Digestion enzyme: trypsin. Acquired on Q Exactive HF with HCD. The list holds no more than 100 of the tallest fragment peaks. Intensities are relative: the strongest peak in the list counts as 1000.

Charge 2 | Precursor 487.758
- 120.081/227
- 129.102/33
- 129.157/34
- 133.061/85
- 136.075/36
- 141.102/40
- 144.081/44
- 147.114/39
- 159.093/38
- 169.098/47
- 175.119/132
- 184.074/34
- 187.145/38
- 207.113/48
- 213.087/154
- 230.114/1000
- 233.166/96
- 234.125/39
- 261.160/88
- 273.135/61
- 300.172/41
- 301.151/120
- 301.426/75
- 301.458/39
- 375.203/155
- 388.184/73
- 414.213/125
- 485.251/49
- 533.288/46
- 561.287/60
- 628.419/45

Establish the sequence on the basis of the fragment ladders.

Converting the precursor at m/z 487.758 (2+) to neutral mass gives 973.501 Da.

Series: y; read from: C-terminus; start: water plus a proton (19.018):
y1 133.061: +114.043 = N
y2 230.114: +97.053 = P
y3 301.151: +71.037 = A
Going from the last y ion to the whole peptide (MH+): 673.36 = a gap that this step does not resolve

Reading from the N-terminal end, the b series starts at a proton (1.007):
b2 261.160: +260.153 = perhaps F + L/I (order unknown)
b3 375.203: +114.043 = N
b4 561.287: +186.084 = W

Across the two ladders, b 561.287 to the complement of y 301.151: 113.08 = L/I

What the steps support is [260.153]NWLAPN; they leave the rest open. Read L as L or I.

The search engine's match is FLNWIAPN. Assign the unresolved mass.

The gap of 260.153 is FL, calculated 260.152.
Total: 973.502 Da calculated, 973.501 Da from the precursor.

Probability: 0.99
Fragment annotation:
133.061	y1 +N
230.114	y2 +P
301.151	y3 +A
261.160	b2 +FL
375.203	b3 +N
561.287	b4 +W
213.087	y2-17
233.166	a2
533.288	a4
141.102	internal AP-28
169.098	internal AP
300.172	internal WI
414.213	internal LNW
485.251	internal NWIA
120.081	immonium F
159.093	immonium W